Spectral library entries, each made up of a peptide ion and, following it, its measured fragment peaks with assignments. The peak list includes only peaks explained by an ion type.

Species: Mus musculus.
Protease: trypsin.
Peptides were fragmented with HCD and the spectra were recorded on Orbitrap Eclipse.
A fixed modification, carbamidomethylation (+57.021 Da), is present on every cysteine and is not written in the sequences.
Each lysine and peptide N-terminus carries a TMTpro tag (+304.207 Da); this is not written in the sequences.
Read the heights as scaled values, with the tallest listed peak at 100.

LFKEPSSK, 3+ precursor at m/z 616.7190
305.214  75 = intact tag
418.298  58 = b1
451.319  88 = y1
563.858  33 = b4++
715.927  23 = y7++
722.436  100 = y4
851.478  23 = y5
Assignment confidence: very strong

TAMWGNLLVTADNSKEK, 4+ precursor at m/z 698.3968
159.092  45 = imm. W
305.214  31 = intact tag
451.320  100 = y1
477.299  28 = b2
580.361  19 = y2
608.339  97 = b3
664.885  30 = y6++
700.405  24 = y7++
750.929  52 = y8++
794.418  24 = b4
800.462  55 = y9++
851.439  33 = b5
857.004  26 = y10++
965.481  76 = b6
1078.564  20 = b7
Assignment confidence: very strong

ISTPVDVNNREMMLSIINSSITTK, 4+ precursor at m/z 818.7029
202.082  7 = NS internal
228.134  8 = IN internal
305.214  10 = intact tag
418.298  18 = b1
451.319  62 = y1
505.330  6 = b2
552.367  51 = y2
606.378  21 = b3
653.415  98 = y3
765.416  11 = b11++
766.499  18 = y4
830.935  43 = b12++
853.530  11 = y5
896.455  53 = b13++
917.525  14 = b6
940.562  7 = y6
952.997  33 = b14++
987.507  76 = b15-H2O++
996.513  100 = b15++
1044.050  32 = b16-H2O++
1053.055  44 = b16++
1054.603  6 = y7
1109.597  17 = b17++
1166.618  7 = b18++
1244.646  8 = b20-H2O++
Assignment confidence: very strong

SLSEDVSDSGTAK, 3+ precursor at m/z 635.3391
203.066  6 = SD internal
305.214  33 = intact tag
331.712  10 = y4-H2O++
332.109  8 = SED internal
392.246  10 = b1
451.320  68 = y1
505.330  21 = b2
522.357  45 = y2
574.351  7 = b3-H2O
592.362  16 = b3
623.404  11 = y3
662.416  8 = y4-H2O
680.426  16 = y4
721.404  16 = b4
767.458  6 = y5
836.431  100 = b5
935.499  16 = b6
1137.557  6 = b8
Assignment confidence: very strong